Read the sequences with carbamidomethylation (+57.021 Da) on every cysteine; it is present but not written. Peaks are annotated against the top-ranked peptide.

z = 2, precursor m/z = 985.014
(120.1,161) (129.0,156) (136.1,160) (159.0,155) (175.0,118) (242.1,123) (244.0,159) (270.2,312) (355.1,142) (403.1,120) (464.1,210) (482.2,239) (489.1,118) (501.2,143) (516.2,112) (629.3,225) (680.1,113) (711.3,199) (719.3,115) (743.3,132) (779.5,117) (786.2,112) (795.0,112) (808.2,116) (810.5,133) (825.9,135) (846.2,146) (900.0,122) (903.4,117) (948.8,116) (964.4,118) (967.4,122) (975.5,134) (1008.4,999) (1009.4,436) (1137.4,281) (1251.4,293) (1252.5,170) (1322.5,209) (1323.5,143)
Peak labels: y1 (175.0) | y5 (711.3) | y6 (810.5) | y8 (1008.4) | y9 (1137.4) | y10 (1251.4) | y11 (1322.5) | y12^2 (743.3) | b3 (270.2) | b6-H2O (629.3) | a2 (129.0) | a3 (242.1) | a4 (355.1) | imm F (120.1) | imm Y (136.1) | y8 M+1 (1009.4) | y10 M+1 (1252.5) | y11 M+1 (1323.5)
Ranking:
* VGLITYANEPTVQFNFR	high
Formula: C91H137N23O26; Monoisotopic mass: 1968.0105 Da; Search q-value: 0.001; Protein: Uncharacterized protein (A0A913YK56); Protein's organism: Exaiptasia diaphana; Order not shown by the fragments: V1-L3, I4-T5, P10-T11, Q13-F16

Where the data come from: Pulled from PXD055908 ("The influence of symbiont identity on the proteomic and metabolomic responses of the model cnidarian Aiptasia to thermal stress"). The sample was sourced from Exaiptasia diaphana. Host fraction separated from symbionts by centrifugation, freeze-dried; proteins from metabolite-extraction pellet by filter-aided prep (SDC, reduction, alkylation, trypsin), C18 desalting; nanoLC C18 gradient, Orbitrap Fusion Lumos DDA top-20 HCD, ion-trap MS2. Experimental condition: material: host tissue fraction (symbionts removed). Enzymatic digestion was performed using trypsin. The fragmentation method was HCD, and the measurements were made on Orbitrap Fusion Lumos. Fragment tolerance: 0.5 m/z.